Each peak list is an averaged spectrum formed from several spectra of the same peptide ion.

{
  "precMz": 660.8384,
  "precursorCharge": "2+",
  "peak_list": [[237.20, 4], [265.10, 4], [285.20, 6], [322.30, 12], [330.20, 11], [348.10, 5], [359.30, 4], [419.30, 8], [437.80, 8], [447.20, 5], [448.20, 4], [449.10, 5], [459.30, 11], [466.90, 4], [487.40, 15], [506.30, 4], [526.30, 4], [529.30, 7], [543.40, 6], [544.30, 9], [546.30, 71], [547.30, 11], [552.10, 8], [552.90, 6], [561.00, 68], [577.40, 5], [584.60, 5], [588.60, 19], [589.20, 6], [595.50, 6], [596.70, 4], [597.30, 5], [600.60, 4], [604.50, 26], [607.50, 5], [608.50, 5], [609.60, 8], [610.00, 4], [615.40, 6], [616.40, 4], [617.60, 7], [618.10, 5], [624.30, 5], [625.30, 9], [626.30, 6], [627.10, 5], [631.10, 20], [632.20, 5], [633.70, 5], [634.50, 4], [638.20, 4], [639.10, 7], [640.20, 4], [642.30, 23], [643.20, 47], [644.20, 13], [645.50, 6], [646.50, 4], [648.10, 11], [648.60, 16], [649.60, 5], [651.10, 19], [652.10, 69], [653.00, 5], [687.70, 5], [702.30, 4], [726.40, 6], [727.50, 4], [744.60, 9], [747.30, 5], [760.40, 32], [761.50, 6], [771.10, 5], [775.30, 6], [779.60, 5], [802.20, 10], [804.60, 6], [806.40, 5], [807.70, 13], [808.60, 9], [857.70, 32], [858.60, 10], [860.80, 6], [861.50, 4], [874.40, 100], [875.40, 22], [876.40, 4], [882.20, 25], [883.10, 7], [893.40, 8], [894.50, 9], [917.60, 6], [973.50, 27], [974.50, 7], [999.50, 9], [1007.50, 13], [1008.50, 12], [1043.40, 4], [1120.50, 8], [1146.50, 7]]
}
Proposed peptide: LSFVNVDSHFR (99%)
Modifications: none
Theoretical neutral mass: 1319.6622 Da
Explained intensity: 50%
Cleavages seen: 9 of 10
Taxon: Rattus norvegicus
Peak identities: 322.30 -> y2, 459.30 -> y3, 546.30 -> y4, 760.40 -> y6, 874.40 -> y7, 437.80 -> y7^2+, 973.50 -> y8, 487.40 -> y8^2+, 1120.50 -> y9, 561.00 -> y9^2+, 604.50 -> y10^2+, 447.20 -> b4, 999.50 -> b9, 1146.50 -> b10, 529.30 -> y4-NH3, 330.20 -> b3-H2O, 543.40 -> b5-H2O, 544.30 -> b5-NH3, 642.30 -> b6-H2O, 419.30 -> a4, 652.10 -> precursor-H2O^2+, 547.30 -> y4 isotope, 761.50 -> y6 isotope, 875.40 -> y7 isotope, 974.50 -> y8 isotope

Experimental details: Sample source (organism): Rattus norvegicus. Fragmented by CID. Low-resolution MS/MS; allow 0.5 m/z on fragment masses.